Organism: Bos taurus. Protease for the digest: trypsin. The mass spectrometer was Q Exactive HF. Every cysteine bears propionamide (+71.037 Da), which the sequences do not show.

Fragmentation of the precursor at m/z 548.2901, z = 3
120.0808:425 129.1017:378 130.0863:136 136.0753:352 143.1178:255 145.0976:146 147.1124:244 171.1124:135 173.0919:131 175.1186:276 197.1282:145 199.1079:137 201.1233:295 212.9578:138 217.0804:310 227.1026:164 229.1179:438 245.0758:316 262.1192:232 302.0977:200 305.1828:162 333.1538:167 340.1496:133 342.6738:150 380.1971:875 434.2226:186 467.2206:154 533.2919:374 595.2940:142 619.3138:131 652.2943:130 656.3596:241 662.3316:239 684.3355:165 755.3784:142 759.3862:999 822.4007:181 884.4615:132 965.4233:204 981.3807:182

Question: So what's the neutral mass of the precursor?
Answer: The neutral mass is 1641.848 Da, from (m/z − 1.00728) × 3.

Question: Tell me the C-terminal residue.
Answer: K, that is, lysine.

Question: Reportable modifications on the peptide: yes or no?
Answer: No, none to report.

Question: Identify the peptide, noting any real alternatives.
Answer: AKDLVELDPEVEGTK, 99%

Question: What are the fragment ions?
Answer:
y1+ 147.1124
y3+ 305.1828
y4+ 434.2226
y5+ 533.2919
y6+ 662.3316
y7+ 759.3862
y7++ 380.1971
b6+ 656.3596
b8+ 884.4615
y1-H2O+ 129.1017
y1-NH3+ 130.0863

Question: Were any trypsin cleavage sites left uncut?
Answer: The chain stayed uncut after K2, which makes 1.

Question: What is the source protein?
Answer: Golgi phosphoprotein 3-like (GOLPH3L, A6H7F6), residues 254 to 268.

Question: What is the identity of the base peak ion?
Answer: Peak at m/z 759.3862, assigned y7+: the last 7 residues (PEVEGTK), charge 1+.